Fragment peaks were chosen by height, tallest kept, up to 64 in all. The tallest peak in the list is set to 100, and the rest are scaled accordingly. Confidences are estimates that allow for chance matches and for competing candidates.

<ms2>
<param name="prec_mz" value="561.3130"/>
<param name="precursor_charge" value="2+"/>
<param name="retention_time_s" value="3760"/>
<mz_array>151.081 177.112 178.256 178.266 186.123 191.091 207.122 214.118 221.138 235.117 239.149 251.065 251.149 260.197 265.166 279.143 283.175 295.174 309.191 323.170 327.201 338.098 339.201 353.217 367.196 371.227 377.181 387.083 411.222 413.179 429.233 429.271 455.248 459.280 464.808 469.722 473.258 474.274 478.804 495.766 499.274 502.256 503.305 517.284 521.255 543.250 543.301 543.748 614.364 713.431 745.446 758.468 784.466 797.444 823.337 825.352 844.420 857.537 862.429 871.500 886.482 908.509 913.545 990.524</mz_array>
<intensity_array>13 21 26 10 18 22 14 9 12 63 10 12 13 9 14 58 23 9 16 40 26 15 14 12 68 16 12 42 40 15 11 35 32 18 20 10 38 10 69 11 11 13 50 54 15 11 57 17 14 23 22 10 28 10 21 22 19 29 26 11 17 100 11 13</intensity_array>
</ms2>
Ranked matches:
1. NVYGIESVKI (confidence 0.90)
Formula: C51H84N12O16
Calculated mass: 1120.6128 Da
Protein match: Glutamate receptor 2 (GRIA2, P42262)
Position in protein: 874-883
Species: Homo sapiens
Neutral mass: 1120.611 Da
Identified fragments:
y2 +KI 260.197
y7 745.446
y8 +Y 908.509
b2 +NV 214.118
b3 +Y 377.181
b8 862.429
b9 +K 990.524
b9 2+ 495.766
y4-NH3 429.271
b8-H2O 844.420
a2 186.123

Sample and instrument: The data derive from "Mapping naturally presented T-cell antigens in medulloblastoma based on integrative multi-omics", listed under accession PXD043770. Species: Homo sapiens. Sample conditions: material: brain tumor tissue; clinical group: medulloblastoma; extract: HLA class I immunoprecipitation (W6/32). Data were acquired on peptides that had not been treated with a protease. Spectra were recorded on Orbitrap Fusion Lumos using CID fragmentation.